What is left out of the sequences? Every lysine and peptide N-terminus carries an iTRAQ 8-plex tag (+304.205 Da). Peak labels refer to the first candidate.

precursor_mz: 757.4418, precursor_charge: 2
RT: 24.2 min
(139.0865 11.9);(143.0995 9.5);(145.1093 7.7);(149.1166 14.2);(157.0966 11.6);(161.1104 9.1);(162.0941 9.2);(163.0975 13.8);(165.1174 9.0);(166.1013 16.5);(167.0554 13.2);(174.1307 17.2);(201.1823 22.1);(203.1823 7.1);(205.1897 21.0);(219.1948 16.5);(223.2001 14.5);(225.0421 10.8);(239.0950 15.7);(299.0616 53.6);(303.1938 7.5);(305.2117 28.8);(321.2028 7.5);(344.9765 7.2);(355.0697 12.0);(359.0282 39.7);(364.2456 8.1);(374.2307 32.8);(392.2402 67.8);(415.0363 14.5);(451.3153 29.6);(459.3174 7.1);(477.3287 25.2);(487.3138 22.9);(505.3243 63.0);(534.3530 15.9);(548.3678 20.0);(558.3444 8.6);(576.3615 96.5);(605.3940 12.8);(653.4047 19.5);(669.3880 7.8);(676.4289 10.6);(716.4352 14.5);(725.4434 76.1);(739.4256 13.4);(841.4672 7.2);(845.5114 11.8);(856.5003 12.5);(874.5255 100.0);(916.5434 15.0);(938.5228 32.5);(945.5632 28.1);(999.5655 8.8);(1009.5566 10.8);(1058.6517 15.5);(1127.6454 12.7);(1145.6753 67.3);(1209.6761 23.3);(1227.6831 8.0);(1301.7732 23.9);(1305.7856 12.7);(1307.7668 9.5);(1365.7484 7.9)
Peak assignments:
451.3153 → y1 +K
669.3880 → y3 +AM[+15.9949]
841.4672 → y5 +TA
938.5228 → y6 +P
1009.5566 → y7 +A
392.2402 → b1 +S
505.3243 → b2 +L
576.3615 → b3 +A
916.5434 → b7
534.3530 → y2-CH4SO
676.4289 → y4-CH4SO
874.5255 → y6-CH4SO
945.5632 → y7-CH4SO
487.3138 → b2-H2O
558.3444 → b3-H2O
999.5655 → b8-CH4SO
364.2456 → a1
477.3287 → a2
548.3678 → a3
725.4434 → p-CH4SO²⁺
305.2117 → cleaved tag
Shortlist: {"SLAPTAAM[+15.9949]K": "99%"}
Mods: oxidation on M8
Molecular formula: C52[13C]14H116N16[15N]2O19S
Precursor error: -6.9 ppm
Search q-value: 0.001
Measured neutral mass: 1512.869 Da

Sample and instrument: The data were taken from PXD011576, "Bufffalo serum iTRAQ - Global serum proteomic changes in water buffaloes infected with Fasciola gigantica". Taxon: Bos taurus. Experimental condition: material: serum; extract: abundant protein depletion (ProteoMiner), tryptic peptides. Protein digestion was performed with trypsin. Spectra from LTQ Orbitrap, fragmentation method HCD.